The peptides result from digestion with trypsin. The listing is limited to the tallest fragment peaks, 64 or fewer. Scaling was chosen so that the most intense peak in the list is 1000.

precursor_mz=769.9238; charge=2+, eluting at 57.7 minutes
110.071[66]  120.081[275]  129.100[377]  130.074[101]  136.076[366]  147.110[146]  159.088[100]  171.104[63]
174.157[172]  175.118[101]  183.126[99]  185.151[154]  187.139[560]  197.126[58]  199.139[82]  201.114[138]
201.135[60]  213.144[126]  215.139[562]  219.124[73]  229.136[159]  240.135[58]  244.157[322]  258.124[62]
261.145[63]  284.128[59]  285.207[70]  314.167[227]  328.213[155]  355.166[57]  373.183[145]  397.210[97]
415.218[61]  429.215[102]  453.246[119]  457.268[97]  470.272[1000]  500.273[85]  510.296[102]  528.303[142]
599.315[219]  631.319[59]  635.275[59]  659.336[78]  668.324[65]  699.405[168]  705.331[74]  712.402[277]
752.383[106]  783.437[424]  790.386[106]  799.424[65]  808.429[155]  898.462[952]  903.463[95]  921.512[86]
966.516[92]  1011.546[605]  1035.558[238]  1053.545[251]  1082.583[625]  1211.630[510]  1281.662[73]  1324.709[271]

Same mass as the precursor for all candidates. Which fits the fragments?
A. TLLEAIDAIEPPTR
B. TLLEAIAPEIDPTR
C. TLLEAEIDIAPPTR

Answer: A (TLLEAIDAIEPPTR).

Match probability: 99%
Matched peaks:
470.272 → y4
898.462 → y8
1082.583 → y10
1011.546 → y9
215.139 → b2
1211.630 → y11
783.437 → y7
712.402 → y6
1324.709 → y12
599.315 → y5
528.303 → b5
453.246 → y4-NH3
510.296 → b5-H2O
175.118 → y1
457.268 → b4
197.126 → b2-H2O